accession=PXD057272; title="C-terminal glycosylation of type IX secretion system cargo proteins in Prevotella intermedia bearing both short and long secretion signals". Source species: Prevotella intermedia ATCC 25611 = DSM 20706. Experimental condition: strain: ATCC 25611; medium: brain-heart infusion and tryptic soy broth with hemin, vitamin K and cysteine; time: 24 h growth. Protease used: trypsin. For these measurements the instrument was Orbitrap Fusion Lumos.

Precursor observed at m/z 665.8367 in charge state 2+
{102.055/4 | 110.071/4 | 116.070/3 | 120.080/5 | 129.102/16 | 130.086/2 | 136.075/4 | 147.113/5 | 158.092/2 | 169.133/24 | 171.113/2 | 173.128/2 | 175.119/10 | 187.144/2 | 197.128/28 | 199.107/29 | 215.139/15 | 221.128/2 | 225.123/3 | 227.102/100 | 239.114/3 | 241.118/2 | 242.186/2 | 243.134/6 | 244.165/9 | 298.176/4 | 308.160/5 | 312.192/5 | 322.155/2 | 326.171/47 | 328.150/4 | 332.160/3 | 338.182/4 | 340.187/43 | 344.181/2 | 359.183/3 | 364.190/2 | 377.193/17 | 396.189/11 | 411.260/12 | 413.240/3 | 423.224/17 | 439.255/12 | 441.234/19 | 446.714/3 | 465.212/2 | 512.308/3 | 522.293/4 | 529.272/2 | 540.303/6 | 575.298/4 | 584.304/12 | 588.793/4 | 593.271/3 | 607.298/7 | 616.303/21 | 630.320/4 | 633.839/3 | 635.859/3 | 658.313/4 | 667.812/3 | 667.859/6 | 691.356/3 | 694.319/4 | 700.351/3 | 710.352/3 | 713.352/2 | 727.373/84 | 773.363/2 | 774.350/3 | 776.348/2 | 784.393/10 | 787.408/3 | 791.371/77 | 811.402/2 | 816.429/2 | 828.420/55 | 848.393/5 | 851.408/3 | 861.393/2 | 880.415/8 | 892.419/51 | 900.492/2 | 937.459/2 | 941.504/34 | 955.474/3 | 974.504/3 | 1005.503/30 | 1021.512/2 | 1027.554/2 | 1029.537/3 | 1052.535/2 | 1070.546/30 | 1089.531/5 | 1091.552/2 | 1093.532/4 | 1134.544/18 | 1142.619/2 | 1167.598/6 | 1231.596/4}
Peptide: VPEITPTQE[Methyl]M[Oxidation]R
Confidence: 0.90
Other contenders: none
Modified residues: methylation on E9 and oxidation on M10
Monoisotopic mass: 1329.6599 Da
Explained intensity: 65%
Backbone bonds with an ion: 10 of 10
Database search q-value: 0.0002
Order not fixed by the main ion series: none
What each peak is:
y(6)-CH4SO 727.373
y(6) 791.371
y(7)-CH4SO 828.420
y(7) 892.419
b(3) 326.171
internal PEI 340.187
y(8)-CH4SO 941.504
y(9)-CH4SO 1070.546
y(8) 1005.503
b(2) 197.128
a(2) 169.133
y(10)++ 616.303
internal PEIT 441.234
y(9) 1134.544
a(4) 411.260
b(4) 439.255
y(10)-CH4SO++ 584.304
y(6)++ 396.189
y(1) 175.119
y(10)-H2O++ 607.298
b(5) 540.303
y(10)-CH4SO 1167.598
internal ITP 312.192
b(3)-H2O 308.160
y(5) 694.319
a(3) 298.176
y(10) 1231.596
y(5)-CH4SO 630.320
b(5)-H2O 522.293
imm E 102.055
internal ITPT 413.240
a(5) 512.308
y(7)++ 446.714
y(6)-NH3 774.350
parent-CH4SO++ 633.839
y(4) 593.271
y(6)-CH4SO++ 364.190
y(4)-CH4SO 529.272
y(6)-H2O 773.363
y(3) 465.212
internal EIT 344.181
y(1)-NH3 158.092
y(2) 322.155